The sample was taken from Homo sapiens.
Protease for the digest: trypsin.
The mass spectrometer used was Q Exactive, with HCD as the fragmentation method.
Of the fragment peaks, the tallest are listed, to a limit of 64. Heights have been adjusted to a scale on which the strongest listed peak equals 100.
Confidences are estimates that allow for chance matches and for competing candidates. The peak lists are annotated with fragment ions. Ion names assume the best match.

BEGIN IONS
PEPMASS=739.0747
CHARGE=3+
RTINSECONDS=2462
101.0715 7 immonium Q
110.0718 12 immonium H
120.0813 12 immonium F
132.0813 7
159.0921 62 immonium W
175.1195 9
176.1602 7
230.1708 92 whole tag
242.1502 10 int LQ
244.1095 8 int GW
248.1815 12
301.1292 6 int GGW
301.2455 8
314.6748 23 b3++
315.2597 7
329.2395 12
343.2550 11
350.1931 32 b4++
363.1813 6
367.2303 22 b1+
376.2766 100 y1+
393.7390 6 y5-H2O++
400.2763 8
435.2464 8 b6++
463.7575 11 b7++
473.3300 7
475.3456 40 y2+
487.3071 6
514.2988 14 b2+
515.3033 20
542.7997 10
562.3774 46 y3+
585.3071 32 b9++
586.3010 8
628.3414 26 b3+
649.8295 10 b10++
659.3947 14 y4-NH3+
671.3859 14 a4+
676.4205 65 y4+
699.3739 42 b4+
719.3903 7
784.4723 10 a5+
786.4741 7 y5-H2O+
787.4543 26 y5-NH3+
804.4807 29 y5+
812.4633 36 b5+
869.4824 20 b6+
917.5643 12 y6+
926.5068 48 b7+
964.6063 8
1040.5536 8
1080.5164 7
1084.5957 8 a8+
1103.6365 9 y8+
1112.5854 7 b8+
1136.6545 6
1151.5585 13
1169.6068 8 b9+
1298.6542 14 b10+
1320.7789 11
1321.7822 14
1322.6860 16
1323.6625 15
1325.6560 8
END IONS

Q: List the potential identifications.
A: (tmt)-HFNALGGWGELQNSVK(tmt)
Match probability: 99%
Runners-up: nothing close

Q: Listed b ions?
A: b1, b2, b3, b4, b5, b6, b7, b8, b9 and b10.

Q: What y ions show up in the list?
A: y1, y2, y3, y4, y5, y6 and y8.

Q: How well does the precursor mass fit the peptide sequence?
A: The m/z calculates to 739.0723, so the error is +3.2 ppm.

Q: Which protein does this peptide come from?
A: Leukotriene A-4 hydrolase (LTA4H, P09960), residues 340 to 355.